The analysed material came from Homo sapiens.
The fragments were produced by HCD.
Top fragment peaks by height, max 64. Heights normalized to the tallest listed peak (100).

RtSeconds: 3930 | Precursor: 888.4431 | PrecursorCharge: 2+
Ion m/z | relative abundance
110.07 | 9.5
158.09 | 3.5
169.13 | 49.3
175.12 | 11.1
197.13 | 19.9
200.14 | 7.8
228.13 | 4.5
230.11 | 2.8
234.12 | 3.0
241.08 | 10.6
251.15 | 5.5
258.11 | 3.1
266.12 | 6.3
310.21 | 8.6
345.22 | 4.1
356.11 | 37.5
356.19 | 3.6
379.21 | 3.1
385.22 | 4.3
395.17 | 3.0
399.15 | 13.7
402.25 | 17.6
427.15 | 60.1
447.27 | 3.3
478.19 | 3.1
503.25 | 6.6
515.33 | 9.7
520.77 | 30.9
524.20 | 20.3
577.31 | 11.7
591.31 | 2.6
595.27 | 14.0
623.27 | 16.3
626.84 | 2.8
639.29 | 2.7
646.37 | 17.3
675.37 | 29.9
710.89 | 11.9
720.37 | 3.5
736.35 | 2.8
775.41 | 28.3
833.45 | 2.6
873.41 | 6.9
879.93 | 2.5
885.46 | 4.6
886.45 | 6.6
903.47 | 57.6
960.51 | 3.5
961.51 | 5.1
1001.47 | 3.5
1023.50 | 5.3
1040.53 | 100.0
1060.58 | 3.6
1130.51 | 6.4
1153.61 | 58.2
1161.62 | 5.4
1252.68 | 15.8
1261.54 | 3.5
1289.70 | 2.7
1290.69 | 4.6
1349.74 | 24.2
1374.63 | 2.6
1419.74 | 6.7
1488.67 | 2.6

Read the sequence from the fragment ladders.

Given a precursor m/z of 888.4431 and a charge of 2+, the neutral mass equals 1774.872 Da.

y ladder from the C-terminus, baseline water + proton = 19.018:
y1 175.12: +156.10 = R
y3 345.22: +170.10 = a gap that could be A + V, or G + L/I
y4 402.25: +57.03 = G
y5 515.33: +113.08 = L/I
y6 646.37: +131.04 = M
y7 775.41: +129.04 = E
y8 903.47: +128.06 = Q
y9 1040.53: +137.06 = H
y10 1153.61: +113.08 = L/I
y11 1252.68: +99.07 = V
y12 1349.74: +97.06 = P
Last y ion to whole peptide (MH+): 426.14 = a stretch that the mass alone does not identify

Stepping through the b ions from the N-terminus, beginning from a proton (1.007):
b(n) 241.08: +240.07 = a stretch that the mass alone does not identify
b(n) 356.11: +115.03 = D
b(n) 427.15: +71.04 = A
b(n) 524.20: +97.05 = P
b(n) 623.27: +99.07 = V
b(n) 736.35: +113.08 = L/I
b(n) 873.41: +137.06 = H
b(n) 1001.47: +128.06 = Q
b(n) 1130.51: +129.04 = E
b(n) 1261.54: +131.03 = M
b(n) 1374.63: +113.09 = L/I
b(n) 1488.67: +114.04 = a gap consistent with N, or G + G
Whole peptide (MH+, less water) minus the last b ion: 269.20 = a gap that could be L/I + R

Given the precursor mass, the b ion at 1488.67 and the y ion at 345.22 break bonds that are 57.00 apart: G
Given the precursor mass, the b ion at 1488.67 and the y ion at 175.12 break bonds that are 113.10 apart: L/I

These singly charged ions give only part of the sequence: <gap 240.07>DAPVLHQEMLGGLR. Each L may be isoleucine.

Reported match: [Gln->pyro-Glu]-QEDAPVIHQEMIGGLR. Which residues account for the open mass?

The gap of 240.07 is [Gln->pyro-Glu]-QE, calculated 240.075.
The whole peptide comes to 1774.867 Da, against 1774.872 measured.

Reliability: 0.99
Annotation: 1040.53 y9; 427.15 b4; 1153.61 y10; 903.47 y8; 169.13 int PV-28; 356.11 b3; 520.77 y9^2+; 675.37 y12^2+; 775.41 y7; 1349.74 y12; 524.20 b5; 197.13 int PV; 402.25 y4; 646.37 y6; 623.27 b6; 1252.68 y11; 595.27 a6; 399.15 a4; 710.89 y13^2+; 577.31 y10^2+; 175.12 y1; 241.08 b2; 515.33 y5; 110.07 Imm-H; 310.21 int PVI; 873.41 b8; 886.45 y8-17; 1130.51 b10; 266.12 int HQ; 251.15 int IH; 1023.50 y9-17; 885.46 y8-18; 228.13 int IGG; 385.22 y4-17; 345.22 y3; 1001.47 b9; 1261.54 b11; 158.09 y1-17; 447.27 int PVIH; 258.11 int QE; 379.21 int IHQ; 395.17 int HQE; 626.84 y11^2+; 736.35 b7; 230.11 int QE-28; 1374.63 b12; 1488.67 b14; 879.93 precursor-17^2+